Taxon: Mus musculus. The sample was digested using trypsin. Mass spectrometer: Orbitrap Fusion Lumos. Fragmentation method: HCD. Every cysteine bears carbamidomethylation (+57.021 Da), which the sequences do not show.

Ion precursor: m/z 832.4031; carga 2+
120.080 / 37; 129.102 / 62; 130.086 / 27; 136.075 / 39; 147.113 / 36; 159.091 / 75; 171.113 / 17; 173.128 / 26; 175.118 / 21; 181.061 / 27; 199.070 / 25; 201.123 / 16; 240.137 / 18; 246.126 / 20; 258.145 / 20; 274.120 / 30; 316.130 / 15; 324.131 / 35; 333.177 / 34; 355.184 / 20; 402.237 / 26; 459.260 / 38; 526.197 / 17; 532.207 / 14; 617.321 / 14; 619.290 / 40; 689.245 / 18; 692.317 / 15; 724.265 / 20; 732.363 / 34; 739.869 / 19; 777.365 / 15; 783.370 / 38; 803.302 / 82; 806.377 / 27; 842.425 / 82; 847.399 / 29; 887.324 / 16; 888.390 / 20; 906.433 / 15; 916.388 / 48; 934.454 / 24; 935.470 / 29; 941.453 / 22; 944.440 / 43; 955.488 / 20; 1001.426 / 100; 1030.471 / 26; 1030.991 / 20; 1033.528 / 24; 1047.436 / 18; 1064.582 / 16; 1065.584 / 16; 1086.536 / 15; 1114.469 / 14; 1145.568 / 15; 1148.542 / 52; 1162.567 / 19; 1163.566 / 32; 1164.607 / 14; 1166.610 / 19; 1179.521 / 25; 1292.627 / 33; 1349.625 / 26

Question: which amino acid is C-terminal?
Lysine, i.e. K.

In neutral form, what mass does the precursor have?
Evaluating 2 × (m/z − 1.00728) gives 1662.792 Da.

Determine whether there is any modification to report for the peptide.
No, none.

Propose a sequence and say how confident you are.
VSWEEVKNEMVGEK
ID confidence: 99%

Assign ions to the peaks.
y1: 147.113
y3: 333.177
y6: 692.317
y7: 806.377
y8: 934.454
y9: 1033.528
y10: 1162.567
y1-H2O: 129.102
y1-NH3: 130.086
y2-H2O: 258.145
y10-NH3: 1145.568
immonium W: 159.091

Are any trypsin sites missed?
missed=1; after K7.

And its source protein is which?
Histidine--tRNA ligase, cytoplasmic (Hars1, Q61035), residues 244 to 257.

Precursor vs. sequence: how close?
The deviation from the calculated m/z of 832.4034 is -0.4 ppm.

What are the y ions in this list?
y1, y3, y6, y7, y8, y9 and y10.